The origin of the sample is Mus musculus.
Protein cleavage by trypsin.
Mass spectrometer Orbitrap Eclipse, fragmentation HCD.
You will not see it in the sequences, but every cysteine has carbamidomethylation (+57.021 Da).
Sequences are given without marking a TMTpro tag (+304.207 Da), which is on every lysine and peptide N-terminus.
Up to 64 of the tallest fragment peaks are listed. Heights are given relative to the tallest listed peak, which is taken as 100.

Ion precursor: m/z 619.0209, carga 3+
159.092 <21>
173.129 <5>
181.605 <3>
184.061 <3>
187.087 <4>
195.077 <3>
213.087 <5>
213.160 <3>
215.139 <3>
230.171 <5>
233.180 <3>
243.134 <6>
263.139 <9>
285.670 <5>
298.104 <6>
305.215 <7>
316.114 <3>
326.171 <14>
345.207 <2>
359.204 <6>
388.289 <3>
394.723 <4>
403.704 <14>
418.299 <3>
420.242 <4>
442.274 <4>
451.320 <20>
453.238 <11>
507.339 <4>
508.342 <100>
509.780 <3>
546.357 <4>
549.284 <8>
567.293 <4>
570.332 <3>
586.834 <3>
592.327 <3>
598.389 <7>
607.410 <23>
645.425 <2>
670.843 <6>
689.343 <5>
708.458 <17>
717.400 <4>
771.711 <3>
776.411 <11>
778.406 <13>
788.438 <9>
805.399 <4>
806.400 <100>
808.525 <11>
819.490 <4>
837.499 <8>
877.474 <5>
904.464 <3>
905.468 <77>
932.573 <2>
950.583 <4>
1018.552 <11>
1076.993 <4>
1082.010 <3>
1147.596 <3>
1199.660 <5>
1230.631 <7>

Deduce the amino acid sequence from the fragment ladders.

Precursor m/z = 619.0209, charge = 3+, neutral mass = 1854.041 Da.

y ions, from the C-terminus, starting at water plus a proton (19.018):
y1 451.320: +432.302 = K(+304.21)
y2 508.342: +57.022 = G
y3 607.410: +99.068 = V
y4 708.458: +101.048 = T
y5 837.499: +129.041 = E
y6 950.583: +113.084 = L/I
Gap between the last y ion and the whole peptide (MH+): 904.47 = a gap (residues unknown)

Stepping through the b ions from the N-terminus, beginning from a proton (1.007):
b1 420.242: +419.235 = D with the terminal +304.21
b2 549.284: +129.042 = E
b4 806.400: +257.116 = tentatively A + W, or E + Q, order unknown
b5 905.468: +99.068 = V
b6 1018.552: +113.084 = L/I
b7 1147.596: +129.044 = E

These steps get as far as DE(257.116 Da)VLETVGK, leaving the gaps open. Each L may be isoleucine.

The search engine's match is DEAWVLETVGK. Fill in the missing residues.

AW accounts for the 257.116 gap (calc. 257.116).
Total: 1854.038 Da calculated, 1854.041 Da from the precursor.

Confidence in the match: almost certain
Annotated peaks: imm(W) 159.092 | int VL 213.160 | int LE-CO 215.139 | int LE 243.134 | cleaved tag 305.215 | b1+ 420.242 | y1+ 451.320 | y2+ 508.342 | b2+ 549.284 | a3+ 592.327 | y3+ 607.410 | y4+ 708.458 | a4+ 778.406 | b4+ 806.400 | y5-H2O+ 819.490 | y5+ 837.499 | a5+ 877.474 | b5+ 905.468 | y6-H2O+ 932.573 | y6+ 950.583 | b6+ 1018.552 | b7+ 1147.596 | b8-H2O+ 1230.631